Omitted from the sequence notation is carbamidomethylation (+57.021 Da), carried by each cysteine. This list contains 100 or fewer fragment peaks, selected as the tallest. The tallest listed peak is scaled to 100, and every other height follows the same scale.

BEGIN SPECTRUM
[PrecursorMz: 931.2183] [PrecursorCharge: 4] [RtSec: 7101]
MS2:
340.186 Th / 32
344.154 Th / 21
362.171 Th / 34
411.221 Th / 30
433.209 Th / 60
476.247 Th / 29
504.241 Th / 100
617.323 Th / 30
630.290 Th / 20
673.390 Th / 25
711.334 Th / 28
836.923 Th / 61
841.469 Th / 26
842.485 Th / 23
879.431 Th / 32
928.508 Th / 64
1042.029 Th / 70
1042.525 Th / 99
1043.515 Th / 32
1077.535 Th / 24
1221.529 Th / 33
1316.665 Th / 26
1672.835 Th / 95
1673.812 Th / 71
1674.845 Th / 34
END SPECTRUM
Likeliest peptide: DVFAALGSPAPAAGASGQAPELAPSTADSSVSPAPAKTEK - 90%
Explained intensity: 75%; Bonds covered: 11 of 39; Observed mass: 3720.844 Da; Order taken from the database: D1-F3, G7-Q18, P20-A23, P24-A27, D28-V31, P33-A34, P35-K40
Assignments:
340.186: internal-PEL
344.154: b3-H2O
362.171: b3
411.221: internal-APEL
433.209: b4
476.247: a5
504.241: b5
617.323: b6
673.390: y6
836.923: y17 2+
841.469: y8
928.508: y9
1042.029: y21 2+
1042.525: y21 2+ isotope
1077.535: y22 2+
1316.665: y13
1672.835: y17

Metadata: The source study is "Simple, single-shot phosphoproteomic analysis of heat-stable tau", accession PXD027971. The study covers Macaca mulatta and Rattus norvegicus. Experimental condition: material: dorsolateral prefrontal cortex; time: 7 years of age; age group: young; extract: heat-stable fraction, total lysate (unenriched). Cleaved with trypsin. Recorded on Q Exactive.